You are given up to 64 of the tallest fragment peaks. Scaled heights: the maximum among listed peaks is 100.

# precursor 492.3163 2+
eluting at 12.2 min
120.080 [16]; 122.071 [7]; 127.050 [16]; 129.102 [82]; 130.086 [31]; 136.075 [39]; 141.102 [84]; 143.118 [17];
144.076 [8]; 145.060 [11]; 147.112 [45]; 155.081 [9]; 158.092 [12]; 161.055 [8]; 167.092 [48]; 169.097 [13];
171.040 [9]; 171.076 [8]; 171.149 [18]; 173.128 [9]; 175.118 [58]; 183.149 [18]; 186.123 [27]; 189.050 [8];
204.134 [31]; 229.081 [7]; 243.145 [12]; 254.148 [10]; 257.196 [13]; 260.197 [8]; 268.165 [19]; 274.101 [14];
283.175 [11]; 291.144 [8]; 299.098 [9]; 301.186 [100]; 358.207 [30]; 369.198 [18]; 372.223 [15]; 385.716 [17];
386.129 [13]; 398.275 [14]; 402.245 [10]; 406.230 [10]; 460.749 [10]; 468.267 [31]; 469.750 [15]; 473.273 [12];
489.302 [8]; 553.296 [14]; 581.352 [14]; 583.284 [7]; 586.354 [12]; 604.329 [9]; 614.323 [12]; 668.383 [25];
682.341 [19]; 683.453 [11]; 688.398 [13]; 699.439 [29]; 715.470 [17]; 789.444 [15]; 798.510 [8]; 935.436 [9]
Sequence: [Carbamidomethyl]-KVIITAPGK
Estimated confidence: 0.45
Other contenders: [Carbamidomethyl]-KVLITAPGK [0.45]
Observed mass: 982.618 Da
Fragment assignments under the best match: 129.102 is y1-18, 130.086 is y1-17, 147.112 is y1, 186.123 is b1, 204.134 is y2, 257.196 is a2, 268.165 is b2-17, 283.175 is y3-18, 301.186 is y3, 372.223 is y4, 398.275 is b3, 473.273 is y5, 586.354 is y6, 699.439 is y7, 798.510 is y8

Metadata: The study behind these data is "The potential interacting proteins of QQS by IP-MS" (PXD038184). Sampled organism(s): Arabidopsis thaliana. The sample: material: anthers; time: flower stage 12-15; extract: immunoprecipitate. Protease: trypsin. The instrument was LTQ, and the fragmentation method was HCD.